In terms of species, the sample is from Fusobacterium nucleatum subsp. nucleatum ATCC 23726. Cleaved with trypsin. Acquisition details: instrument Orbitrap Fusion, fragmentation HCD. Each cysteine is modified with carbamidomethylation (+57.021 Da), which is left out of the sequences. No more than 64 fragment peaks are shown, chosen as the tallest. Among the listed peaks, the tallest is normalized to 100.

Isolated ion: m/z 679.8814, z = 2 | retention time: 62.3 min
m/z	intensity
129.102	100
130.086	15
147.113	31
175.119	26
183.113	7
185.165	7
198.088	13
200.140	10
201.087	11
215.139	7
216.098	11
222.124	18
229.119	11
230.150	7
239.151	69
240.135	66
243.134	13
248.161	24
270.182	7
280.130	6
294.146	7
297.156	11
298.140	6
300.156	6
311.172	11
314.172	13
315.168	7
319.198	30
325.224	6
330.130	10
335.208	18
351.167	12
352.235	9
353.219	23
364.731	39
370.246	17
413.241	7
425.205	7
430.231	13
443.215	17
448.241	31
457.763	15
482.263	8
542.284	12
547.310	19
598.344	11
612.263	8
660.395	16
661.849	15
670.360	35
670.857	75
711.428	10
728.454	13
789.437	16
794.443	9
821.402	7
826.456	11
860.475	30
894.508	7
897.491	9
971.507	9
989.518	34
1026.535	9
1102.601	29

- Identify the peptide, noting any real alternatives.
  QKIEAELVEATK (secure, 99%)

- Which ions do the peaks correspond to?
  147.113 -> y1; 248.161 -> y2; 319.198 -> y3; 448.241 -> y4; 547.310 -> y5; 660.395 -> y6; 789.437 -> y7; 860.475 -> y8; 989.518 -> y9; 1102.601 -> y10; 370.246 -> b3; 129.102 -> y1-H2O; 130.086 -> y1-NH3; 230.150 -> y2-H2O; 430.231 -> y4-H2O; 971.507 -> y9-H2O; 239.151 -> b2-H2O; 240.135 -> b2-NH3; 352.235 -> b3-H2O; 353.219 -> b3-NH3; 482.263 -> b4-NH3; 794.443 -> b7-H2O; 201.087 -> int. EA; 215.139 -> int. IE-CO; 229.119 -> int. VE; 243.134 -> int. IE; 300.156 -> int. VEA; 314.172 -> int. IEA; 330.130 -> int. EAE; 413.241 -> int. AELV; 443.215 -> int. IEAE

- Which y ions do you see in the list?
  y1, y2, y3, y4, y5, y6, y7, y8, y9 and y10.

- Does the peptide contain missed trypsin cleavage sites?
  Yes, 1: after K2.

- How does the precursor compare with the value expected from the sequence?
  +2.2 ppm, based on a calculated m/z of 679.8799.

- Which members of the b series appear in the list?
  b3.